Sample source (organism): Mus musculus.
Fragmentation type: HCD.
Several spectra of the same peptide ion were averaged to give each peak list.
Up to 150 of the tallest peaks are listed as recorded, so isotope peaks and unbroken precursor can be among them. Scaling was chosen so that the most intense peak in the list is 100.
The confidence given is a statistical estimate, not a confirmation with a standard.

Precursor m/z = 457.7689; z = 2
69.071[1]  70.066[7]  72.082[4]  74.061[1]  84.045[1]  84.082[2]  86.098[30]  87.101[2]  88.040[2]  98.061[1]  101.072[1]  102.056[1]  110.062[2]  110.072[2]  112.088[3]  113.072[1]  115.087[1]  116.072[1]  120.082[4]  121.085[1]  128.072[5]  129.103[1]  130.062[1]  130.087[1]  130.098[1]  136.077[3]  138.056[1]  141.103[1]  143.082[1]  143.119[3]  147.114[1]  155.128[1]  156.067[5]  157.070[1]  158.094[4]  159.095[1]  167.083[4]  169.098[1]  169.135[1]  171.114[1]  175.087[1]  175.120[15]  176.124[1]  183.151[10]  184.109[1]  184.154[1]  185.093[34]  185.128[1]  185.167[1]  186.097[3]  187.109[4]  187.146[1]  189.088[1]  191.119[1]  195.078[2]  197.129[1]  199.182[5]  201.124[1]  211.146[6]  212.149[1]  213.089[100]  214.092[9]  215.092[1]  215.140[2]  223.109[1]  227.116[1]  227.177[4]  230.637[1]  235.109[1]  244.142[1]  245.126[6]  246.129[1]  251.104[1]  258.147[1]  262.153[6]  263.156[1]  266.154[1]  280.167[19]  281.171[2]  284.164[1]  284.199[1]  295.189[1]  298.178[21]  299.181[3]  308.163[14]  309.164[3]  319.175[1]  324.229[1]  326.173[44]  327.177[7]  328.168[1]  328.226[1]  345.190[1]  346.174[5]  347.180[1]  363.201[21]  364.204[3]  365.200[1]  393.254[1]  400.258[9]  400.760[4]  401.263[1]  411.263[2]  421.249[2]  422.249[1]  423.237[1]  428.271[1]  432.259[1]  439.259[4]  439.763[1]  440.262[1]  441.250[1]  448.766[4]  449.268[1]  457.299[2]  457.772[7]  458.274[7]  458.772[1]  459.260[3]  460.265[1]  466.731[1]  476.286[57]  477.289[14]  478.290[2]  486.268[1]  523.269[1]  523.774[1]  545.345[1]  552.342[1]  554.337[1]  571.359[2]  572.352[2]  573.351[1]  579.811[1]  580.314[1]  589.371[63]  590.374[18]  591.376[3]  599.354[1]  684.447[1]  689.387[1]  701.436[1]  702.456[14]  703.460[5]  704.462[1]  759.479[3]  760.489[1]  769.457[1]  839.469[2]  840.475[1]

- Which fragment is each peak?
  74.061 = Imm-T; 84.045 = a1; 86.098 = Imm-L/I; 87.101 = Imm-L/I+i; 112.088 = Imm-R-NH3; 158.094 = y1-NH3; 159.095 = y1-NH3+i; 175.120 = y1; 176.124 = y1+i; 185.093 = a2; 186.097 = a2+i; 187.146 = int. TI-CO; 189.088 = int. TS; 195.078 = b2-H2O; 197.129 = int. TI-H2O; 199.182 = int. IL-CO; 213.089 = b2; 214.092 = b2+i; 215.092 = b2+2i; 215.140 = int. TI; 227.177 = int. IL; 244.142 = y2-H2O; 245.126 = y2-NH3; 246.129 = y2-NH3+i; 262.153 = y2; 263.156 = y2+i; 295.189 = y5^2; 298.178 = a3; 299.181 = a3+i; 308.163 = b3-H2O; 309.164 = b3-H2O+i; 326.173 = b3; 327.177 = b3+i; 328.226 = int. TIL; 345.190 = y3-H2O; 346.174 = y3-NH3; 347.180 = y3-NH3+i; 363.201 = y3; 364.204 = y3+i; 393.254 = y7-H2O^2; 411.263 = a4; 421.249 = b4-H2O; 422.249 = b4-H2O+i; 439.259 = b4; 440.262 = b4+i; 448.766 = parent-H2O^2; 449.268 = parent-H2O^2+i; 457.772 = parent^2; 458.274 = y4-H2O; 476.286 = y4; 477.289 = y4+i; 478.290 = y4+2i; 552.342 = b5; 571.359 = y5-H2O; 589.371 = y5; 590.374 = y5+i; 591.376 = y5+2i; 684.447 = y6-H2O; 702.456 = y6; 703.460 = y6+i; 704.462 = y6+2i

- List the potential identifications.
  Q(pyro)TILLTSR
Confidence: very high

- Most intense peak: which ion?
  m/z 213.089 is b2: the first 2 residues (QT), charge 1+.

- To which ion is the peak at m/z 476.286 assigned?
  The signal at m/z 476.286 corresponds to y4, namely the last 4 residues (LTSR), charge 1+.